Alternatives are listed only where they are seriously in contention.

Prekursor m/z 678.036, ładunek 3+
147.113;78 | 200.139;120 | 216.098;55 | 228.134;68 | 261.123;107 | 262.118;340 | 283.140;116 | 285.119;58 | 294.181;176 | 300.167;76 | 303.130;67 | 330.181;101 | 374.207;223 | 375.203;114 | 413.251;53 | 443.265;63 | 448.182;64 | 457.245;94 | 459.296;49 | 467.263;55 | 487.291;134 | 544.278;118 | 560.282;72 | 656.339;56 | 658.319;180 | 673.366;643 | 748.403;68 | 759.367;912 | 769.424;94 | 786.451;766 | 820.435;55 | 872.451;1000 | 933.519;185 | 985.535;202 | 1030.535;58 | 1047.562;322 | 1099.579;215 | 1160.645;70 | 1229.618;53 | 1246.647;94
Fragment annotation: 147.113 y1; 200.139 NI-CO internal; 216.098 TN internal; 228.134 NI internal; 261.123 PY internal; 262.118 FN internal; 283.140 b3-NH3; 285.119 TNS-H2O internal; 294.181 y2; 300.167 b3; 303.130 TNS internal; 374.207 PYL internal; 375.203 IFN internal; 457.245 y3; 467.263 b8 2+; 487.291 PYLI internal; 544.278 y4; 560.282 b5; 656.339 b6-NH3; 658.319 y5; 673.366 b6; 748.403 PYLIFN internal; 759.367 y6; 769.424 b7-NH3; 786.451 b7; 872.451 y7; 933.519 b8; 985.535 y8; 1030.535 b9-NH3; 1047.562 b9; 1099.579 y9; 1160.645 b10; 1229.618 y10-NH3; 1246.647 y10
Likeliest peptide: NGKPYLIFNIITNSYFK (very strong)
Chemical formula: C98H146N22O25
Calculated mass: 2031.0829 Da
Share of listed intensity explained: 95%
Cleavages seen: 13 of 16
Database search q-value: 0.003
Protein: Single-stranded DNA-binding protein, mitochondrial (mtss-1, P34496)
Residues: 74-90
Species: Caenorhabditis elegans
Observed mass: 2031.086 Da
Order not fixed by the main ion series: N1-K3, P4-Y5

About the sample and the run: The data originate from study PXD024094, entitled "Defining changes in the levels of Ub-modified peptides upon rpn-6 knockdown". Source organism: Caenorhabditis elegans. Experimental condition: material: whole worms; genotype: wild type; time: day 5 of adulthood; extract: diGly (K-ε-GG) peptide enrichment; treatment: rpn-6 RNAi. The protease here was trypsin. The fragmentation method was HCD, and the measurements were made on Q Exactive HF.